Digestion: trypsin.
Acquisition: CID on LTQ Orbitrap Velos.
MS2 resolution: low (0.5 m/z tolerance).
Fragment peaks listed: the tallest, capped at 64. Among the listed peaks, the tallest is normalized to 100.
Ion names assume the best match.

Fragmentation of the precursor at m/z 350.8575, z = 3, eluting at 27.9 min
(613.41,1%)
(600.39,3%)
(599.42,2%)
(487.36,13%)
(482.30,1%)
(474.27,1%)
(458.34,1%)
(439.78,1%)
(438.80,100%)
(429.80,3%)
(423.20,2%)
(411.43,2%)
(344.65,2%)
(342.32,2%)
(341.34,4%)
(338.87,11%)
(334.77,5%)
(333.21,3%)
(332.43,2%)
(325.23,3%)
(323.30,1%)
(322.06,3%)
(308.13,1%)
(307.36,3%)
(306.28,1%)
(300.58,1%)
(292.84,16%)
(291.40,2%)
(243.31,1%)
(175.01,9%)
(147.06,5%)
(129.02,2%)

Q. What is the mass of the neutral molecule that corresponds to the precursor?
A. Mass (neutral) 1049.551 Da, computed as (m/z − 1.00728) × 3.

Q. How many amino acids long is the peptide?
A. It has 9 residues.

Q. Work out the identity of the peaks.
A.
y(7)(2+) or b(8)(2+)	438.80
y(7)(3+)	292.84
y(1) or b(2)	175.01
a(2)	147.06
y(3)	423.20

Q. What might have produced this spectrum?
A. SSPDKLTFR
Match confidence: 99%